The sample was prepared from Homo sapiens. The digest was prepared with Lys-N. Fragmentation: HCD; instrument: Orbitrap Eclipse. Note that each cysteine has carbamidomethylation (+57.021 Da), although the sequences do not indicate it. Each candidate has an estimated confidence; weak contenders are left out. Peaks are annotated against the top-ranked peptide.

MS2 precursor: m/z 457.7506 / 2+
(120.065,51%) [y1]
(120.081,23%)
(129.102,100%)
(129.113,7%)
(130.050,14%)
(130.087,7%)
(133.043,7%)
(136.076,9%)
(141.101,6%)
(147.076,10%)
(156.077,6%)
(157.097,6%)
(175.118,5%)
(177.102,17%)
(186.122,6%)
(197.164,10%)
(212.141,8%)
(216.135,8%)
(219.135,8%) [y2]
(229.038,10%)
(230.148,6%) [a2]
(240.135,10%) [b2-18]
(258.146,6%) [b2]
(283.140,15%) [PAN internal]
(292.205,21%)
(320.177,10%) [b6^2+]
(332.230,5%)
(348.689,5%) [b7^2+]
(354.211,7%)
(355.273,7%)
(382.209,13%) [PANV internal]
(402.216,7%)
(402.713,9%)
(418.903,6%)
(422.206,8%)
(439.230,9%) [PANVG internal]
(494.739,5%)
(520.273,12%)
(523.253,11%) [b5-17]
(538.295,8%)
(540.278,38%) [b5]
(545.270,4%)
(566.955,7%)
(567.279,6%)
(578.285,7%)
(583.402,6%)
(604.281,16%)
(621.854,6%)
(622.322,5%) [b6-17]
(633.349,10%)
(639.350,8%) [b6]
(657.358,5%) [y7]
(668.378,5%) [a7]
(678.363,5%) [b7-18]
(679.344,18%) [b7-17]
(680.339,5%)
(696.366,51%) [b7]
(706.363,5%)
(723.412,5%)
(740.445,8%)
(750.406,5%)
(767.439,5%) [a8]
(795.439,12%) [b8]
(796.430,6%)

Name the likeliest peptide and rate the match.
#1 KEPANVGVT [very strong, 99%]

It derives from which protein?
Tubulin polymerization-promoting protein family member 3 (TPPP3, Q9BW30), residues 106 to 114.

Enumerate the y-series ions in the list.
y1, y2 and y7.